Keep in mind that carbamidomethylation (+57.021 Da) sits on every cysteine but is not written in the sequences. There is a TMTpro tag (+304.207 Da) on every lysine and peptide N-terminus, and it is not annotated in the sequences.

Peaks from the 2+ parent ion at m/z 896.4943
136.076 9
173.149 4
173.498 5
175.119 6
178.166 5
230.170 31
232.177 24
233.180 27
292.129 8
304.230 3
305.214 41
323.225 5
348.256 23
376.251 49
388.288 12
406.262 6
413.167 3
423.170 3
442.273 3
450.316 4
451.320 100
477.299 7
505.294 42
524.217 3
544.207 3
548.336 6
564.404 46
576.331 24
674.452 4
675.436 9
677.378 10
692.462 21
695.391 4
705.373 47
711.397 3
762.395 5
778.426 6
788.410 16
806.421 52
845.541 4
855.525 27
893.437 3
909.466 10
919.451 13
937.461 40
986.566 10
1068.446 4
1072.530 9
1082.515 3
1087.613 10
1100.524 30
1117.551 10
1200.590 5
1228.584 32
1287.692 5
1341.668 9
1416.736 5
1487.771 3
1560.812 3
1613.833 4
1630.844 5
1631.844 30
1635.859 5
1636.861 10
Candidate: AEAETMYQIK [0.99]
Mods: only the fixed ones
Calculated mass: 1790.9734 Da
Intensity explained: 76%
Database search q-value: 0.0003
Observed mass: 1790.974 Da
Interpreted peaks: 136.076 -> Imm-Y | 292.129 -> internal YQ | 305.214 -> tag ion | 348.256 -> a1 | 376.251 -> b1 | 423.170 -> internal MYQ | 451.320 -> y1 | 477.299 -> a2 | 505.294 -> b2 | 524.217 -> internal TMYQ | 548.336 -> a3 | 564.404 -> y2 | 576.331 -> b3 | 674.452 -> y3-H2O | 675.436 -> y3-NH3 | 677.378 -> a4 | 692.462 -> y3 | 705.373 -> b4 | 778.426 -> a5 | 788.410 -> b5-H2O | 806.421 -> b5 | 855.525 -> y4 | 909.466 -> a6 | 919.451 -> b6-H2O | 937.461 -> b6 | 986.566 -> y5 | 1072.530 -> a7 | 1082.515 -> b7-H2O | 1087.613 -> y6 | 1100.524 -> b7 | 1200.590 -> a8 | 1228.584 -> b8 | 1287.692 -> y8 | 1341.668 -> b9 | 1416.736 -> y9

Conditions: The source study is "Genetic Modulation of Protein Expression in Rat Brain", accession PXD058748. Derived from Rattus norvegicus. Sample conditions: material: whole brain. Enzyme used for proteolysis: trypsin. For these measurements the instrument was Orbitrap Fusion and fragmentation was done by HCD.